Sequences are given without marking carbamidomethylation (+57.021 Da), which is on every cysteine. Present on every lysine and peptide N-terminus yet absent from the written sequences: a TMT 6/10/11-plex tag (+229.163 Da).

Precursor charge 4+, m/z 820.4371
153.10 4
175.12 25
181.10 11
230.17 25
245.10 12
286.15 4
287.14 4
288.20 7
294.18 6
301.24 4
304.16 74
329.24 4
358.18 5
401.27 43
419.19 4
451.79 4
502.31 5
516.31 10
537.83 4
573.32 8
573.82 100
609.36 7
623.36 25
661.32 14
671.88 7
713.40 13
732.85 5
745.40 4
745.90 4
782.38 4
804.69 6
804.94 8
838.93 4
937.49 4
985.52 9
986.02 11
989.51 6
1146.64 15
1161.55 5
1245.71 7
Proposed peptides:
1. VKDTEDVPM[+15.9949]ILVGNKCDLEDER, 99%
Formula: C131[13C]12H239N32[15N]3O47S2
Monoisotopic mass: 3277.7143 Da
Mass error: +1.5 ppm
Share of listed intensity explained: 78%
Interpreted peaks:
m/z 175.12: y1
m/z 304.16: y2
m/z 419.19: y3
m/z 661.32: y5
m/z 732.85: y10^2
m/z 782.38: y11^2
m/z 838.93: y12^2
m/z 329.24: b1
m/z 401.27: b3^2
m/z 451.79: b4^2
m/z 516.31: b5^2
m/z 1146.64: b6
m/z 573.82: b6^2
m/z 1245.71: b7
m/z 623.36: b7^2
m/z 671.88: b8^2
m/z 745.40: b9^2
m/z 286.15: y2-18
m/z 287.14: y2-17
m/z 301.24: a1
m/z 245.10: PM[+15.9949] internal
m/z 358.18: PM[+15.9949]I internal
m/z 230.17: cleaved tag
m/z 745.90: b9^2 13C

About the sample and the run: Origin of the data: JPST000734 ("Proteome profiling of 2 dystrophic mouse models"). The biological material was derived from Mus musculus. Sample conditions: strain: C57BL/6 background; material: tibialis anterior muscle; health: mixed: healthy and Duchenne muscular dystrophy models; time: 80 weeks of age; multiplexed genotypes: wild type, mdx, mdx52 (3 mice each); fraction: IEF fraction 30. Proteins were cut into peptides with trypsin. Fragmentation by HCD; spectra measured on Q Exactive.